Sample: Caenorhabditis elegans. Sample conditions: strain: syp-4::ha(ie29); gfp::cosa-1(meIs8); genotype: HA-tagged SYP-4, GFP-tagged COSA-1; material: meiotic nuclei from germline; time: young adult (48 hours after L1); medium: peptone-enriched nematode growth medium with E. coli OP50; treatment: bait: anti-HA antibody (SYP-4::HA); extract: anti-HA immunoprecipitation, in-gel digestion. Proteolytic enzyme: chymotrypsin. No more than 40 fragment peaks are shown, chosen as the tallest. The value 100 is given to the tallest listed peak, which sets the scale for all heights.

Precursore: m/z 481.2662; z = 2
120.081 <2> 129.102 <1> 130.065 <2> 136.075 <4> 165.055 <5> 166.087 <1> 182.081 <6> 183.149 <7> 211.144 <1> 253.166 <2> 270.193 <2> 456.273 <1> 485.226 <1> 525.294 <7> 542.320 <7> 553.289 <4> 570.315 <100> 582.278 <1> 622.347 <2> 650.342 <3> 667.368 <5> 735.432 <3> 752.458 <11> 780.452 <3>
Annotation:
182.081 → y1+ +Y
270.193 → b2+ +LR
456.273 → b3+ +W
570.315 → b4+ +N
667.368 → b5+ +P
780.452 → b6+ +I
253.166 → b2-NH3+
553.289 → b4-NH3+
650.342 → b5-NH3+
542.320 → a4+
752.458 → a6+
183.149 → PI-CO internal
211.144 → PI internal
136.075 → Y immonium
Putative peptide: LRWNPIY
Reliability: confident
Precursor mass error: -0.3 ppm
Matched intensity: 86%
Protein: Delta(12) fatty acid desaturase fat-2 (fat-2, G5EGA5)
Location: 172-178
Taxon: Caenorhabditis elegans
Order taken from the database: L1-R2